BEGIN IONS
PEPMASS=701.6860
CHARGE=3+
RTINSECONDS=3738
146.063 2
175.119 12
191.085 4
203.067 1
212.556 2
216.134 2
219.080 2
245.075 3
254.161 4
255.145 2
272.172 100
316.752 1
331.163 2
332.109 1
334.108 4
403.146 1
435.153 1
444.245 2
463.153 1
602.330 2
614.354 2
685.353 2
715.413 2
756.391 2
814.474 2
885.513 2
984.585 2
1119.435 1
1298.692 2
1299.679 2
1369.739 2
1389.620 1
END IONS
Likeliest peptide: MSDEAGGDDKLVAVLSKDPR
Conf.: 99%
Modified residues: none
Elemental formula: C87H147N25O33S
Monoisotopic mass: 2102.0314 Da
Precursor mass error: +2.3 ppm
Cleavages seen: 10 of 19
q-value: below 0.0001
Source protein: Inorganic diphosphatase (NMQ05_02830, A0ACD4B822)
Residues: 83-102
Measured neutral mass: 2102.036 Da
Order not fixed by the main ion series: M1-S2, A5-L11, S16-D18
What each peak is: y1 +R 175.119 | y2 +P 272.172 | y5 +SKD 602.330 | y6 +L 715.413 | y7 +V 814.474 | y8 +A 885.513 | y9 +V 984.585 | b2 +MS 219.080 | b3 +D 334.108 | b4 +E 463.153 | y2-H2O 254.161 | y2-NH3 255.145 | a2 191.085 | a4 435.153 | internal SD 203.067 | internal SK 216.134 | internal DE 245.075 | internal SKD 331.163 | internal SDE 332.109 | internal SDEA 403.146 | internal LSKD 444.245

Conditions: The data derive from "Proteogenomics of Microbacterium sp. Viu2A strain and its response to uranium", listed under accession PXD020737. The sample derives from Microbacterium sp. Conditions of this sample: strain: Viu2A. The sample was digested using trypsin. The peptides were measured on Q Exactive HF.